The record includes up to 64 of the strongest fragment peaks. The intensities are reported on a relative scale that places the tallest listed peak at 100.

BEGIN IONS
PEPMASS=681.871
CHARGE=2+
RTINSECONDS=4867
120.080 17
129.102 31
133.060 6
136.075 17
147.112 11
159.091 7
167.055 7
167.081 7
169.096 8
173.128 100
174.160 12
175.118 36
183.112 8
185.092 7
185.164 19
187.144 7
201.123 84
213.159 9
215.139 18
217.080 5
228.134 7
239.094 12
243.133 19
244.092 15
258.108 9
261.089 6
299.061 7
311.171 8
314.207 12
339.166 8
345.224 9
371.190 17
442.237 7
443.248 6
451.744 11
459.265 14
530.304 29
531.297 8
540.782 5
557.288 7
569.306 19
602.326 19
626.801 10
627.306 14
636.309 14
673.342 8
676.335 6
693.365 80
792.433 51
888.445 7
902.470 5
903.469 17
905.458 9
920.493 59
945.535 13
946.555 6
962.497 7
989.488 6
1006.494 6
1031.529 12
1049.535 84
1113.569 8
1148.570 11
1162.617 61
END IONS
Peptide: TVIEQVYANGIR, secure
Elemental formula: C60H99N17O19 | Calculated monoisotopic mass: 1361.7303 Da | Intensity explained: 68% | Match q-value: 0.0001 | Source protein: E3 ubiquitin-protein ligase MARCHF6 (MARCHF6, O60337) | Species: Homo sapiens | Neutral mass: 1361.727 Da
Peak assignments:
Imm-Y 136.075
a2+ 173.128
y1+ 175.118
b2-H2O+ 183.112
int VI-CO 185.164
b2+ 201.123
int VI 213.159
int IE-CO 215.139
int QV 228.134
int IE 243.133
int EQ 258.108
b3+ 314.207
y3+ 345.224
int IEQ 371.190
y4-NH3+ 442.237
b4+ 443.248
y4+ 459.265
y5+ 530.304
y6-NH3+ 676.335
y6+ 693.365
y7+ 792.433
y8-NH3+ 903.469
y8+ 920.493
y9-H2O+ 1031.529
y9+ 1049.535
y10+ 1162.617

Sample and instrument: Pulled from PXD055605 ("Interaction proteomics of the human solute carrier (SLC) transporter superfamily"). Derived from Homo sapiens. The digestion used trypsin. Fragmentation: HCD; instrument: Q Exactive.